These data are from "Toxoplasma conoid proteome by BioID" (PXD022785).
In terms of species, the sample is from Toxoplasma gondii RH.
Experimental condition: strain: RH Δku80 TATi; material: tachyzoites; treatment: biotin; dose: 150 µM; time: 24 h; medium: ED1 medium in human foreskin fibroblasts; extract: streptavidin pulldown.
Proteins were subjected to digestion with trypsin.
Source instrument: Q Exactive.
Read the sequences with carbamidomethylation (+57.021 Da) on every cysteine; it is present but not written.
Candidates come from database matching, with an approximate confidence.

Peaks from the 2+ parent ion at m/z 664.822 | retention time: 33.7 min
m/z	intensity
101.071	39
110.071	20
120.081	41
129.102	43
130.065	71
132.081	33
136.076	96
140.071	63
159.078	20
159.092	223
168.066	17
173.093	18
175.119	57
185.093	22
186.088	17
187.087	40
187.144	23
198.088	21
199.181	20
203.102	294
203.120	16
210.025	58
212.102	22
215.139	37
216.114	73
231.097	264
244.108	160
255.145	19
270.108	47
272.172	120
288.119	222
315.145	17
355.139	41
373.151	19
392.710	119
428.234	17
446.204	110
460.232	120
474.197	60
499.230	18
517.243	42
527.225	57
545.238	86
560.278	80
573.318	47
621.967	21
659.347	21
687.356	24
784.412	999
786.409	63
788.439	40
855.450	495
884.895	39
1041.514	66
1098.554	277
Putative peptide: TEGWAPNLGMPR
Estimated confidence: 99%
Next best: none
Matched intensity: 79%
Protein match: Inner membrane complex protein 18 (BN1205_050520, A0A0F7UNW4)
Protein positions: 228-239
Protein's organism: Toxoplasma gondii
Observed mass: 1327.629 Da
Order not shown by the fragments: T1-E2, G9-M10
Peak assignments: imm(W) (159.092), y1 (175.119), a2 (203.102), PN internal (212.102), GW-CO internal (216.114), b2 (231.097), GW internal (244.108), y2-NH3 (255.145), b3-H2O (270.108), y2 (272.172), b3 (288.119), GWA internal (315.145), EGW-H2O internal (355.139), EGW internal (373.151), y7 2+ (392.710), a4 (446.204), y4 (460.232), b4 (474.197), a5 (517.243), b5-H2O (527.225), b5 (545.238), y5 (573.318), y6 (687.356), y7 (784.412), y8 (855.450), y10 (1098.554)